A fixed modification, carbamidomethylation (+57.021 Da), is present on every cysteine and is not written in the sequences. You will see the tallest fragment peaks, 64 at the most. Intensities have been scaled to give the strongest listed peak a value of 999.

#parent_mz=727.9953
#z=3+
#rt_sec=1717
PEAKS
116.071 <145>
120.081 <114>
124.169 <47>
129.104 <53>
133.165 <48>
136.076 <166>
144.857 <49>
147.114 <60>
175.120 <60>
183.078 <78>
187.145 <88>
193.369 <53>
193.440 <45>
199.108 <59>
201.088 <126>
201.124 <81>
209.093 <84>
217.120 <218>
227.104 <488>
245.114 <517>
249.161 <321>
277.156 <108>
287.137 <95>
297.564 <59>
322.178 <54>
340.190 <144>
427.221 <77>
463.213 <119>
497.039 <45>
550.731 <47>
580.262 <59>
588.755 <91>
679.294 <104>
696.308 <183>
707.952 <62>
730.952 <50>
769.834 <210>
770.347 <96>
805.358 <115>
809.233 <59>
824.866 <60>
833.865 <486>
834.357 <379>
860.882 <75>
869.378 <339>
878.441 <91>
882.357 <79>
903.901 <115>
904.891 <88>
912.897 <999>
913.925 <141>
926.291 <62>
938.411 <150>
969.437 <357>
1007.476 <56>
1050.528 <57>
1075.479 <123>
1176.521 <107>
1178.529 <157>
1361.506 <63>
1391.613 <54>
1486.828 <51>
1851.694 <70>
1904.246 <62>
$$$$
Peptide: [Acetyl]-TTISAGAFSQTHCVTDCQR (prob. 0.99)
Monoisotopic mass: 2180.9579 Da | Bond coverage: 12 of 18 | Organism: Homo sapiens
What each peak is: 116.071 -> a(1) | 120.081 -> imm. F | 175.120 -> y(1) | 201.124 -> int(IS) | 217.120 -> a(2) | 227.104 -> b(2)-H2O | 245.114 -> b(2) | 287.137 -> int(SAGA) | 340.190 -> b(3)-H2O | 427.221 -> b(4)-H2O | 463.213 -> y(3) | 588.755 -> y(9)++ | 679.294 -> y(5) | 696.308 -> y(11)++ | 769.834 -> y(12)++ | 805.358 -> y(13)++ | 824.866 -> y(14)-H2O++ | 833.865 -> y(14)++ | 860.882 -> y(15)-NH3++ | 869.378 -> y(15)++ | 878.441 -> b(9) | 903.901 -> y(16)-H2O++ | 912.897 -> y(16)++ | 969.437 -> y(17)++ | 1176.521 -> y(9) | 1391.613 -> y(11)

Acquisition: The sample analysed here came from Homo sapiens. The peptides come from proteins digested with trypsin. Spectra were acquired by HCD fragmentation.